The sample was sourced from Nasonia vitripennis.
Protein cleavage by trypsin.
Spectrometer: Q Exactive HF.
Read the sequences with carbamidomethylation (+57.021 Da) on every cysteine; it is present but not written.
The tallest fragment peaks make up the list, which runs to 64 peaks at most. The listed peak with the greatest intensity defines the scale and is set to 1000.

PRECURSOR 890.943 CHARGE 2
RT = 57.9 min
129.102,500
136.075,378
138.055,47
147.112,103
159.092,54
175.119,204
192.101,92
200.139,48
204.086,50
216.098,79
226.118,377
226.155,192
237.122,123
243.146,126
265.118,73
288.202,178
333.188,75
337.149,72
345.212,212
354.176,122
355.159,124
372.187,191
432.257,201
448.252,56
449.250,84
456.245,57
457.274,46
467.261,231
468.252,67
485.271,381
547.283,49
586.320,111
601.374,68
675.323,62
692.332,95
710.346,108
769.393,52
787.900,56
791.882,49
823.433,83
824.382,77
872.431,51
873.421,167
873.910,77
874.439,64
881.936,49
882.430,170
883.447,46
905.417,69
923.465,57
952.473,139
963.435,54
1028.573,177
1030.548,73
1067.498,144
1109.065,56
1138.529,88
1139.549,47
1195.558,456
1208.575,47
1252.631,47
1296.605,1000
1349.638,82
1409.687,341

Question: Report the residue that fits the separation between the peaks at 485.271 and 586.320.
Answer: Observed 101.049, residue mass 101.048, matched to threonine (T).

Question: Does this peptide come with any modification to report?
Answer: Yes, the peptide carries acetylation on the N-terminus.

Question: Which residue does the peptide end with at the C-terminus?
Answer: Arginine (R)

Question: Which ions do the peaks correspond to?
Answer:
* 175.12 = y1 +R
* 333.19 = y3 +SA
* 432.26 = y4 +V
* 547.28 = y5 +D
* 710.35 = y6 +Y
* 823.43 = y7 +I
* 952.47 = y8 +E
* 1067.50 = y9 +D
* 1138.53 = y10 +A
* 1195.56 = y11 +G
* 1296.61 = y12 +T
* 1409.69 = y13 +I
* 769.39 = y14^2 +K
* 372.19 = b3 +[Acetyl]-SNK
* 485.27 = b4 +I
* 586.32 = b5 +T
* 692.33 = y6-H2O
* 354.18 = b3-H2O
* 355.16 = b3-NH3
* 467.26 = b4-H2O
* 216.10 = a2
* 457.27 = a4
* 881.94 = prec-H2O^2
* 882.43 = prec-NH3^2
* 243.15 = internal NK
* 136.08 = immonium Y

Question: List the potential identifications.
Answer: [Acetyl]-SNKITGADEIYDVSAR, very strong